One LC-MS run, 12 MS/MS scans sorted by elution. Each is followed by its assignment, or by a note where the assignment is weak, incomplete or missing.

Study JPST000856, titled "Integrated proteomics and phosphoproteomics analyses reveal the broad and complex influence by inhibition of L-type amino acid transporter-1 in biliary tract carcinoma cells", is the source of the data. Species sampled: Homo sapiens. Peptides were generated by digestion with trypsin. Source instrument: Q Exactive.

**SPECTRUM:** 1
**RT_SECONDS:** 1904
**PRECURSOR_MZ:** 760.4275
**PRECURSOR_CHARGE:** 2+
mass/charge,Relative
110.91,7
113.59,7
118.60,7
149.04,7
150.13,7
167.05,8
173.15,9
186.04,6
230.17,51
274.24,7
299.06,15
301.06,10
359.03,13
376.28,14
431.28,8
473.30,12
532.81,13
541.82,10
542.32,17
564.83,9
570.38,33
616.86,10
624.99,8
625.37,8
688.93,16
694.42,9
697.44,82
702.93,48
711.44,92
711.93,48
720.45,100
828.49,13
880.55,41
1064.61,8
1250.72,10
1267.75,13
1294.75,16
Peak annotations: 376.28 -> y1+ | 570.38 -> y3+ | 880.55 -> y6+ | 473.30 -> b2+ | 542.32 -> b3-H3PO4+ | 711.44 -> precursor-H3PO4++ | 230.17 -> tag ion
Best candidate: (+229.16)-SRS(+79.97)PGRPPK(+229.16) (confidence 0.98)
Calculated mass: 1518.8438 Da | Matched intensity: 33% | Protein: Delta(14)-sterol reductase LBR (LBR, Q14739)

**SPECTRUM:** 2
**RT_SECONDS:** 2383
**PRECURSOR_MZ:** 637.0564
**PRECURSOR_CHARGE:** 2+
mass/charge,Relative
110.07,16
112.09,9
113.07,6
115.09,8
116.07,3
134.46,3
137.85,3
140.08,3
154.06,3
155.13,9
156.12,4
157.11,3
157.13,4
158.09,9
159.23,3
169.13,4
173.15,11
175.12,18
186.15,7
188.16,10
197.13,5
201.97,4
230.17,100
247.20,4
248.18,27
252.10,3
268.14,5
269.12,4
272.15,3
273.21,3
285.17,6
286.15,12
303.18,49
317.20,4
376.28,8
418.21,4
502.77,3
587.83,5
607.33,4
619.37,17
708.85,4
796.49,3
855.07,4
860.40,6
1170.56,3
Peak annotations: nothing assigned
Best candidate: unknown

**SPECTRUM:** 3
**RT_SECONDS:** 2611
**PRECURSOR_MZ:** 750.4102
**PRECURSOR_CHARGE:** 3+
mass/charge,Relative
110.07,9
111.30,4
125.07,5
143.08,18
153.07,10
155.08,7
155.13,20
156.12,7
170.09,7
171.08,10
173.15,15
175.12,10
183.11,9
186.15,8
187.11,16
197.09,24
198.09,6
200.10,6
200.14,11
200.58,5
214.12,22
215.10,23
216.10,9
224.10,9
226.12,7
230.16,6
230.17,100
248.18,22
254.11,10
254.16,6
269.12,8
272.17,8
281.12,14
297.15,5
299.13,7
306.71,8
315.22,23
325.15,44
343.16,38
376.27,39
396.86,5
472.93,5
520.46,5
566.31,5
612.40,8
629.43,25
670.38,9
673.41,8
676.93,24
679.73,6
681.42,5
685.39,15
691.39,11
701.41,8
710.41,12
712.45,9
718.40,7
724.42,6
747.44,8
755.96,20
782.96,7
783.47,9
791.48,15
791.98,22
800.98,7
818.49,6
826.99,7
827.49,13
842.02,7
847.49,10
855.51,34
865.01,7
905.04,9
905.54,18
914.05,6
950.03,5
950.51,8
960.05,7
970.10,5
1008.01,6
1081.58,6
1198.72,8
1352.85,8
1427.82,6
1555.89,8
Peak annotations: nothing assigned
Best candidate: none found

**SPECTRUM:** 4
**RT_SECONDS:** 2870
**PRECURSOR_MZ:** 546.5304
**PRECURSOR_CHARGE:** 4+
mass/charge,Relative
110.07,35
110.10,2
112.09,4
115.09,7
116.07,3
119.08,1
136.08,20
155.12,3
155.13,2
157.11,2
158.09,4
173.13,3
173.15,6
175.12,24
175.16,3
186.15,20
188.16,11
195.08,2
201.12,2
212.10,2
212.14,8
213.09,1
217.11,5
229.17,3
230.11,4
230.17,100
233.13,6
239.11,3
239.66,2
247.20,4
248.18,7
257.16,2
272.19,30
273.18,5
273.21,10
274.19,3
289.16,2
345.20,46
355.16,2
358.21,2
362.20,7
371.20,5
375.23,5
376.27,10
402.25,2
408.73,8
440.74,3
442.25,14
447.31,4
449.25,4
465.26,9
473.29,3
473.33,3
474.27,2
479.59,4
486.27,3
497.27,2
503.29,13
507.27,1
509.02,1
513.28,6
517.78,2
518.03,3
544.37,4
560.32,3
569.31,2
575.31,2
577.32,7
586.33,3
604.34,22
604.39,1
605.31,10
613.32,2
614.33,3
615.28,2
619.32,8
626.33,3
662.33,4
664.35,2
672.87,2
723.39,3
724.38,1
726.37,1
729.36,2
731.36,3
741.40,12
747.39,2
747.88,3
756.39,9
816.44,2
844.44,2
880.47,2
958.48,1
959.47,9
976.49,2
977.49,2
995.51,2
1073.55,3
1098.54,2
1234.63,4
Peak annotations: nothing assigned
Best candidate: unidentified

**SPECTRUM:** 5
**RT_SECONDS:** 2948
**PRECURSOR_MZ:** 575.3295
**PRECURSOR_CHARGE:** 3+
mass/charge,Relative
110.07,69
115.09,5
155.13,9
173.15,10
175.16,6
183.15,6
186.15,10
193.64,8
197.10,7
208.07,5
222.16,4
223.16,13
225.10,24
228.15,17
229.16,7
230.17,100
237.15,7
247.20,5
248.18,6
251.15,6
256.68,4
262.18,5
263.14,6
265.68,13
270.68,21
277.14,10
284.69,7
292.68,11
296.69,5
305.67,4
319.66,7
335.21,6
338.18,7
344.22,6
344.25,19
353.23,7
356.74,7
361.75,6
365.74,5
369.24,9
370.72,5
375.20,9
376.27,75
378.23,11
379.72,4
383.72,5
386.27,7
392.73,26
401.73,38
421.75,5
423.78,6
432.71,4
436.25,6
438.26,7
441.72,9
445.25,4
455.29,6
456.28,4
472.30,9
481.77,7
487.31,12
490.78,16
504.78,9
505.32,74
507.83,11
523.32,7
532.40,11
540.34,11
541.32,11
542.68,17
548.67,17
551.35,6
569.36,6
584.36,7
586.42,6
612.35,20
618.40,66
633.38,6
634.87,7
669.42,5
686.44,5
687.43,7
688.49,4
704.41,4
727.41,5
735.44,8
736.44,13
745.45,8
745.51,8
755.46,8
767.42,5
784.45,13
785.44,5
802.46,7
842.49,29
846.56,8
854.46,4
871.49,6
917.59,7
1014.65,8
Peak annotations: nothing assigned
Best candidate: no reliable match

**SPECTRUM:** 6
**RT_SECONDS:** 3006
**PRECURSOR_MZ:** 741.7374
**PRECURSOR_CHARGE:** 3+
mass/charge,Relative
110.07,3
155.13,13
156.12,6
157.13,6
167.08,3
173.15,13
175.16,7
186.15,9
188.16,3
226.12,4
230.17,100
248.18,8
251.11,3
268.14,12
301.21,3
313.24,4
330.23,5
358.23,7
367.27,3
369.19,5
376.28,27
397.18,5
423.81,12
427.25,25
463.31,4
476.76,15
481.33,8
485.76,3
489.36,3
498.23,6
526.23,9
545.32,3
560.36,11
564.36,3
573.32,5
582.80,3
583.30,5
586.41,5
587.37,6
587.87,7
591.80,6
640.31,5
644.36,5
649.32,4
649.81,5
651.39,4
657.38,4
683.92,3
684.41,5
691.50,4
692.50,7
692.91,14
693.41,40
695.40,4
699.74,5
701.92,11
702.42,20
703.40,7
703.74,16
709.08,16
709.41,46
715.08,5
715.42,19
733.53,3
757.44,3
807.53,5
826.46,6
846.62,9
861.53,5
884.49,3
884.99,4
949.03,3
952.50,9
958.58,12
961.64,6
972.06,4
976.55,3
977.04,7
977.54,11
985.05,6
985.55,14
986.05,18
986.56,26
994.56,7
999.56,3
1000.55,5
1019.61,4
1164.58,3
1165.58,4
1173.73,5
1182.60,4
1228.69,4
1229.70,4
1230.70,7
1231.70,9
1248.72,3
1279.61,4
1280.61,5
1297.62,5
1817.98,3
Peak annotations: nothing assigned
Best candidate: unidentified

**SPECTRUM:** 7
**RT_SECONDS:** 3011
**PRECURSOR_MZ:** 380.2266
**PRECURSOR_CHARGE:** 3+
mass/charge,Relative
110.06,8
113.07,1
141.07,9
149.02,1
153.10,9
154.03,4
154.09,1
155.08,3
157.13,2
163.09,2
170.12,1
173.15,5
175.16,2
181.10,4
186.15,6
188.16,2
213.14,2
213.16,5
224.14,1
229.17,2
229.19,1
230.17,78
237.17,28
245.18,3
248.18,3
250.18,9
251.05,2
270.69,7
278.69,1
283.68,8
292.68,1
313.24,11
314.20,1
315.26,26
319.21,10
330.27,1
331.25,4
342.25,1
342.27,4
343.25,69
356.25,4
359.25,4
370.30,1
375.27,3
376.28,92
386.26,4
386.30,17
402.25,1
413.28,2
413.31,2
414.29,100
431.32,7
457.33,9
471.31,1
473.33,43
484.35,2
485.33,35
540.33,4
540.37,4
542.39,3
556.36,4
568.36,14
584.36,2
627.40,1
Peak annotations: nothing assigned
Best candidate: not identified

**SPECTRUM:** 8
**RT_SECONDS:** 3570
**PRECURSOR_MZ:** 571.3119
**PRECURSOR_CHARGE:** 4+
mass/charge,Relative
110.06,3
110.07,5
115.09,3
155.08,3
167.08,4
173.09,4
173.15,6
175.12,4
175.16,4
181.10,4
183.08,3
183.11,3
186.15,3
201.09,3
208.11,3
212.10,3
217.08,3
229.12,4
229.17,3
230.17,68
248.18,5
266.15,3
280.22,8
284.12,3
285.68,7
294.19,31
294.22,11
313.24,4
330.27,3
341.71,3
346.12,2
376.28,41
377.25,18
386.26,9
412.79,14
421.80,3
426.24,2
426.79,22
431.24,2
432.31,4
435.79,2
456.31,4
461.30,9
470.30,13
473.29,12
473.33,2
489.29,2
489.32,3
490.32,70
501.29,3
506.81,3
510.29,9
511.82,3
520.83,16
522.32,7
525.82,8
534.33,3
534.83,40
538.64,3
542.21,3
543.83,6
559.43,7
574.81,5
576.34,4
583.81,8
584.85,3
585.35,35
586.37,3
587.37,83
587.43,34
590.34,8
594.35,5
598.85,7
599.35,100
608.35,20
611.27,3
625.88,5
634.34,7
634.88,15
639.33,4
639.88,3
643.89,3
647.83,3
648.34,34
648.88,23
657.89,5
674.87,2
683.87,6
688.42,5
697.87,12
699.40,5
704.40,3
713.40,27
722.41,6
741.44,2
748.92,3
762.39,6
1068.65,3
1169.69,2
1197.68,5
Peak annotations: nothing assigned
Best candidate: no peptide assigned

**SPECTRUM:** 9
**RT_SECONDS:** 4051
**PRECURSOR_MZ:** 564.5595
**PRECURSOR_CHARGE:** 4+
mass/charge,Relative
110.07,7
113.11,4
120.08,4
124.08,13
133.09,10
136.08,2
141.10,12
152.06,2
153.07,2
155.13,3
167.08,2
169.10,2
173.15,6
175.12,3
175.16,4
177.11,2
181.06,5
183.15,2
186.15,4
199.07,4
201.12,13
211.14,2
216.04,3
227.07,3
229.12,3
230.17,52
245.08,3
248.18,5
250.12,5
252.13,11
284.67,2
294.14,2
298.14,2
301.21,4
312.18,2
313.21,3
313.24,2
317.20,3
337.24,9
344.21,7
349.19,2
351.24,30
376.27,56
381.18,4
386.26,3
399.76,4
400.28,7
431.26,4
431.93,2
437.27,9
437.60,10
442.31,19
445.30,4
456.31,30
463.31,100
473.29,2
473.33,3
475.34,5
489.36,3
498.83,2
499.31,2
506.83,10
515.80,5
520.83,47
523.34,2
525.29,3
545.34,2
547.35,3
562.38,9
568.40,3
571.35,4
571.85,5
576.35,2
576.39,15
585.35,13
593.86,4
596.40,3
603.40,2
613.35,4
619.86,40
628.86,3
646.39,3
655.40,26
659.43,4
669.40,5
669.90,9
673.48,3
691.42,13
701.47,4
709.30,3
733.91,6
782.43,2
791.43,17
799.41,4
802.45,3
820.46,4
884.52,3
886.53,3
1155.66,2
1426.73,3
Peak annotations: nothing assigned
Best candidate: no reliable match

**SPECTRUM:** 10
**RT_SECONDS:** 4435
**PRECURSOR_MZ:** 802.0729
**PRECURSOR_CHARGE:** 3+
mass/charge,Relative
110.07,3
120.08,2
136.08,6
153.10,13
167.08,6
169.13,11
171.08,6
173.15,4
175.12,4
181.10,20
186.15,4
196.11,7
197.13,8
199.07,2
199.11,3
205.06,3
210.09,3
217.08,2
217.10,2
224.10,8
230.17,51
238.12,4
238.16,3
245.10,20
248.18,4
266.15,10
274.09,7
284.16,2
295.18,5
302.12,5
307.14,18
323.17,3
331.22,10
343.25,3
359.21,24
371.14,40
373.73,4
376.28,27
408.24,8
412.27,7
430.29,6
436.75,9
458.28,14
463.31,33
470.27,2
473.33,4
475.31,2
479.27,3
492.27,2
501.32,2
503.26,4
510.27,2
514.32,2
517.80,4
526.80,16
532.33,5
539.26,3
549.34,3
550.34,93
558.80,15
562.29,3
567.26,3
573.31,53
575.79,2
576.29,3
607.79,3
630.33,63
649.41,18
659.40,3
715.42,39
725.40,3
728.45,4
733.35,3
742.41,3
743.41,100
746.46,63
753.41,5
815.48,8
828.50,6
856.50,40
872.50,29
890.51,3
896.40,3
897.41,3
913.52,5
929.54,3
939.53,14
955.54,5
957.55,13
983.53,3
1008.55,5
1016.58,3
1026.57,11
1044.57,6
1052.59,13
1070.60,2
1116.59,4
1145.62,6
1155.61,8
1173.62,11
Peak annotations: nothing assigned
Best candidate: no reliable match

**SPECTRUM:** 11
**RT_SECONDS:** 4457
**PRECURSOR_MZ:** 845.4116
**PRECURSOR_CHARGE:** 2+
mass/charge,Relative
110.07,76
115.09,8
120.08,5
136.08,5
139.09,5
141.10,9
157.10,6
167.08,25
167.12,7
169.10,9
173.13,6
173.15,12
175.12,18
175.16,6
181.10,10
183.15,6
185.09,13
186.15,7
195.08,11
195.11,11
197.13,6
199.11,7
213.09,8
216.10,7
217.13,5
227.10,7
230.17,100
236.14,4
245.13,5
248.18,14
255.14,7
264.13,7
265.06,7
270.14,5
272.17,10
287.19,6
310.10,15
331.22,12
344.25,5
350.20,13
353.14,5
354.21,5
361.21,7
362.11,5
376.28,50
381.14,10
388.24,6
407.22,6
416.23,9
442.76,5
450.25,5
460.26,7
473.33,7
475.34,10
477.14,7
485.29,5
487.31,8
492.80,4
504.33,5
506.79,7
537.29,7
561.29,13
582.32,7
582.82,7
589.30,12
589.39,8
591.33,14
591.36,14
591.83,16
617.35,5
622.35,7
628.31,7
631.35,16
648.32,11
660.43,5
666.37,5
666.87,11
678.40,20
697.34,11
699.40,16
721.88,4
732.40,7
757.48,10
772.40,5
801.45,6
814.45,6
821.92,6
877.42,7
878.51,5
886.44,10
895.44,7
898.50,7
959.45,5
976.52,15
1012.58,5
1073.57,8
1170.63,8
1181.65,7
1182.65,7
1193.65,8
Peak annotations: nothing assigned
Best candidate: none found

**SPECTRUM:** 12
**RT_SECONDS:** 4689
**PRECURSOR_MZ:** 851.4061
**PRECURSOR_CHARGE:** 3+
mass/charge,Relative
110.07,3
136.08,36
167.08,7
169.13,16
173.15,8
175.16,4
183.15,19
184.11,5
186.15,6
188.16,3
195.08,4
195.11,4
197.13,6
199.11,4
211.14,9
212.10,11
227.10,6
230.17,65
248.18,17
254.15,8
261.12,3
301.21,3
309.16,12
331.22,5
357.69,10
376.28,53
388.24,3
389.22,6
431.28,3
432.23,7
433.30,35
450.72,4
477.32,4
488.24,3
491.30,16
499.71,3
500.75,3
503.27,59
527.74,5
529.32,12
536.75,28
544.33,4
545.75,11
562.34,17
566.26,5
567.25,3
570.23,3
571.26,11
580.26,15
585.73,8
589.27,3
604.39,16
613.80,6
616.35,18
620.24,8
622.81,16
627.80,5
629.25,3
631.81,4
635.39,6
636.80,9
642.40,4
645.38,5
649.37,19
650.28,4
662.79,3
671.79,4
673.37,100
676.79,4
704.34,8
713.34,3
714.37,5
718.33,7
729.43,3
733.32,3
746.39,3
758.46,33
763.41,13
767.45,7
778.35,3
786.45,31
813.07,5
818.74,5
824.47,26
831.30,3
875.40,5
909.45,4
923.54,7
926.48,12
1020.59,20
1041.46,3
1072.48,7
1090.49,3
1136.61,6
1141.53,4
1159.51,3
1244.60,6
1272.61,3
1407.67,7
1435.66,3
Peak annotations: nothing assigned
Best candidate: no reliable match